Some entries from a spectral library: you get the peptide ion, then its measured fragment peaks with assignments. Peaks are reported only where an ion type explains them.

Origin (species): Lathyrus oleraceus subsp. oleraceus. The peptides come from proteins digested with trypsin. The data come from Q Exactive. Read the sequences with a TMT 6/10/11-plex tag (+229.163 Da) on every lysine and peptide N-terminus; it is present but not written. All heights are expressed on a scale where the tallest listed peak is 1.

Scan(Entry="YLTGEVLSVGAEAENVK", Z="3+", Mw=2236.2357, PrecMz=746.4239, mz=np.array([136.076, 157.097, 159.113, 169.097, 173.092, 183.077, 183.113, 187.071, 187.108, 201.087, 201.123, 226.082, 230.170, 244.093, 244.129, 258.109, 329.145, 365.239, 376.276, 393.233, 475.344, 478.323, 506.318, 572.359, 589.388, 607.365, 646.377, 664.386, 700.419, 701.403, 718.430, 765.435, 789.467, 793.429, 864.503, 874.488, 892.498, 900.499, 918.509, 989.547, 1005.583, 1029.543, 1046.569, 1064.621, 1074.604, 1092.614, 1173.673, 1248.700]), intensity=np.array([0.014, 0.021, 0.039, 0.015, 0.022, 0.018, 0.037, 0.036, 0.034, 0.064, 0.028, 0.014, 0.260, 0.014, 0.036, 0.041, 0.015, 0.036, 0.428, 0.120, 0.154, 0.019, 0.115, 0.026, 0.192, 0.133, 0.017, 0.129, 0.028, 0.024, 0.151, 0.152, 0.131, 1.000, 0.088, 0.034, 0.640, 0.023, 0.055, 0.029, 0.186, 0.015, 0.094, 0.023, 0.285, 0.157, 0.018, 0.015]), ann=["imm Y", "internal-VG", "internal-SV-28", "internal-SV-18", "internal-AE-28", "internal-AE-18", "internal-LS-18", "internal-GE", "internal-SV", "internal-AE", "internal-LS", "internal-EN-18", "tag ion", "internal-EN", "internal-SVG", "internal-GAE", "internal-GAEA", "a1", "y1", "b1", "y2", "a2", "b2", "y3-17", "y3", "b3", "b4-18", "b4", "y4-18", "y4-17", "y4", "a5", "y5", "b5", "a6", "b6-18", "b6", "y6-18", "y6", "y7", "b7", "y8-17", "y8", "a8", "b8-18", "b8", "b9-18", "b10"])
ID confidence: 0.90